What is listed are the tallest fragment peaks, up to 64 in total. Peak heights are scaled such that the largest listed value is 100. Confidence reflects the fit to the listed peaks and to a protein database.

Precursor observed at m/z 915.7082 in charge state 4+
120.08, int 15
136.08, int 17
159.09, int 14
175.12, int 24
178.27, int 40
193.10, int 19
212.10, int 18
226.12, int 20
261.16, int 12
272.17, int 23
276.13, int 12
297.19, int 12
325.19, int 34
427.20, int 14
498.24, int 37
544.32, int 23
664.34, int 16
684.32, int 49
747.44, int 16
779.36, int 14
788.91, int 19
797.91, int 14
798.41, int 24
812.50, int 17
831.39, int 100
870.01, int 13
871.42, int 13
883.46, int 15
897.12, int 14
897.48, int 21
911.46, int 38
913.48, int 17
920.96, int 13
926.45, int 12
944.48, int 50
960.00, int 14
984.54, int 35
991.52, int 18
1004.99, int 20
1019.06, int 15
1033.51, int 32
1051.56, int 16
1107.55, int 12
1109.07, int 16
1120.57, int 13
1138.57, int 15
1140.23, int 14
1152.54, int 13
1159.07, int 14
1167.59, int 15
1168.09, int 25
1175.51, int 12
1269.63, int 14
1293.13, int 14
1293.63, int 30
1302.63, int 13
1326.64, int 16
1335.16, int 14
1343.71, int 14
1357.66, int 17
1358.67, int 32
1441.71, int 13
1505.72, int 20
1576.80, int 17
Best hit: VTVEHPDK[+42.0106]LEEKFPQVAATGDGPDIIFWAHDR
How sure: 20%
Other possibilities: VTVEHPDKLEEK[+42.0106]FPQVAATGDGPDIIFWAHDR (confidence 10%)
These differ only in where the modification sits.
Peak annotations under the best match: y1 (175.12); y3 (427.20); y4 (498.24); y5 (684.32); y6 (831.39); y7 (944.48); y10 (1269.63); y11 (1326.64); y16++ (871.42); y17++ (920.96); y19++ (1033.51); b13++ (797.91); b16++ (960.00); b21++ (1167.59); b25++ (1358.67); y7-H2O (926.45); b11-NH3 (1302.63); b13-H2O (1576.80); b13-H2O++ (788.91); b21-NH3++ (1159.07); b24-H2O++ (1293.13); b24-NH3++ (1293.63); parent-NH3++++ (911.46); PQ internal (226.12); IF internal (261.16); PQV internal (325.19); imm. F (120.08); imm. W (159.09); b13++ isotope (798.41); b21++ isotope (1168.09)

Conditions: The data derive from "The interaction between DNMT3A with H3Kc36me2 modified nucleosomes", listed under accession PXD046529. Sample origin: Homo sapiens. Enzyme: trypsin. Source instrument: Orbitrap Fusion Lumos.